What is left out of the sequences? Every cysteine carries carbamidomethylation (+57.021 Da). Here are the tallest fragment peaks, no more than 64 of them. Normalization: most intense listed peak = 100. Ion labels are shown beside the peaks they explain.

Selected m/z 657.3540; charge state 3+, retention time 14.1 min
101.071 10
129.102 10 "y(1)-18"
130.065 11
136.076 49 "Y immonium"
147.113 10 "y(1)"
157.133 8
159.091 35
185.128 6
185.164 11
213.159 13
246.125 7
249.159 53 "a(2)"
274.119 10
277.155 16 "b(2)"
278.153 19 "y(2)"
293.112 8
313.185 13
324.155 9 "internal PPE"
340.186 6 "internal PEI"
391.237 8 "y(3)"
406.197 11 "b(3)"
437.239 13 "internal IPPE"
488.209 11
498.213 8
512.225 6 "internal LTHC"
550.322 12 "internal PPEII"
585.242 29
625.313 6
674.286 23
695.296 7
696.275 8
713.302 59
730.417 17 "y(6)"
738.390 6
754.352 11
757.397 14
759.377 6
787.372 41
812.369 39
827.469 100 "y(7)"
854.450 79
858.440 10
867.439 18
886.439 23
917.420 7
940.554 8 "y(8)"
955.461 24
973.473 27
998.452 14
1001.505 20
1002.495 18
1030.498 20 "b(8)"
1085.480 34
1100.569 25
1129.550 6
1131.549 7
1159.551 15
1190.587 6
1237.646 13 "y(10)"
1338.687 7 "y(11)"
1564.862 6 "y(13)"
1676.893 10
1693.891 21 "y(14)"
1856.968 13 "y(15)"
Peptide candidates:
1. LYELLTHCIPPEIIMK - near certain
Calculated mass: 1969.0417 Da
Intensity explained: 36%
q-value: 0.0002
Measured neutral mass: 1969.040 Da

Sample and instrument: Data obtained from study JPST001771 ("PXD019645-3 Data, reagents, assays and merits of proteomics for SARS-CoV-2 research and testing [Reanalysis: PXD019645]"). Sample details: material: cells. Protease used: trypsin. Measured on Orbitrap Fusion Lumos.